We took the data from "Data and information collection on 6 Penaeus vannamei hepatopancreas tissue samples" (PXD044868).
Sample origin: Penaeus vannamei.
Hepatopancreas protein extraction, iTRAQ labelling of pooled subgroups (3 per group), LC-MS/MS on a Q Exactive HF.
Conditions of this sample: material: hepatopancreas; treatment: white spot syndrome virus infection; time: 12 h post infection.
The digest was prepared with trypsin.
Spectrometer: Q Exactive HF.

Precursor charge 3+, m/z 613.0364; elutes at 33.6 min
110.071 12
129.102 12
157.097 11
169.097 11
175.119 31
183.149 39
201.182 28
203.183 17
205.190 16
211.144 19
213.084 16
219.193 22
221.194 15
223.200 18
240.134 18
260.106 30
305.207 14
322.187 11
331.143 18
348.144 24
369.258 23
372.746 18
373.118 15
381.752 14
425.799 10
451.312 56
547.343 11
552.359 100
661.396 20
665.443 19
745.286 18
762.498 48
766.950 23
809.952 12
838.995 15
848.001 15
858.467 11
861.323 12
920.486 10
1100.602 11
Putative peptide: [iTRAQ8plex]-K[iTRAQ8plex]LENVEVIER
Probability: 90%
Modifications: an iTRAQ 8-plex tag on the N-terminus and an iTRAQ 8-plex tag on K1
Molecular formula: C67[13C]14H141N21[15N]2O24
Precursor mass error: -3.1 ppm
Share of listed intensity explained: 14%
Annotated peaks: [(175.119, "y1"), (369.258, "b1++"), (425.799, "b2++"), (547.343, "b4++"), (661.396, "b6++"), (858.467, "y7"), (1100.602, "y9")]